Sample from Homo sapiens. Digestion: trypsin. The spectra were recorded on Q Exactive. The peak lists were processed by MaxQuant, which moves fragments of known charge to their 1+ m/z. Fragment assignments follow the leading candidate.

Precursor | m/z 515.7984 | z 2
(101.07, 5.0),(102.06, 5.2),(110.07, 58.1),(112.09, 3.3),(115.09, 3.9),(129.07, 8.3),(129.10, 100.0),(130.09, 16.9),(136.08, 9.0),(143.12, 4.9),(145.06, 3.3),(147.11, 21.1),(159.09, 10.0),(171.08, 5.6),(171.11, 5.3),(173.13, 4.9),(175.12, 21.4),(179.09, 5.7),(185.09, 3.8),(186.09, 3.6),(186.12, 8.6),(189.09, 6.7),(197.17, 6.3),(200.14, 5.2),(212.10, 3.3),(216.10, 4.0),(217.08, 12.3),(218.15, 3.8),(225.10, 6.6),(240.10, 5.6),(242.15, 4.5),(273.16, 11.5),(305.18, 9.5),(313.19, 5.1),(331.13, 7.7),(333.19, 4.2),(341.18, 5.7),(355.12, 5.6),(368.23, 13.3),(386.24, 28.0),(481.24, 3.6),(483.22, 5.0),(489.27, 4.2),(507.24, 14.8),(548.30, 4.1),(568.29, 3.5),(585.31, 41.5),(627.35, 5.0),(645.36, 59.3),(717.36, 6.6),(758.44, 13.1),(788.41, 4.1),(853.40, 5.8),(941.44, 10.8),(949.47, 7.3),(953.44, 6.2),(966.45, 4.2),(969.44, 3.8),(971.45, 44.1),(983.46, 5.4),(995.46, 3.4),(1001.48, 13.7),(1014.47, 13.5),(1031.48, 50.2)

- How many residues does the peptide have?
  It has 11 residues.

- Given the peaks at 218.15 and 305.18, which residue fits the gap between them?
  The interval measures 87.03 and matches serine (S), residue mass 87.03.

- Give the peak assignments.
  129.10 y1-H2O, 645.36 y7, 386.24 b4, 147.11 y1, 130.09 y1-NH3, 368.23 b4-H2O, 758.44 y8, 273.16 b3, 305.18 y3, 341.18 internal PSGV, 200.14 y2-H2O, 627.35 b7, 242.15 b5^2, 548.30 y6, 218.15 y2, 145.06 b2

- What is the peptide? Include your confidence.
  SGKLPSGVSAK [near certain, 99%]

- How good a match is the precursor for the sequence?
  The calculated m/z comes out at 515.7982, for an error of +0.4 ppm.

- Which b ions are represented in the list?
  b2, b3, b4, b5 and b7.

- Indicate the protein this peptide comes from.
  RRP12-like protein (RRP12, Q5JTH9), residues 4 to 14.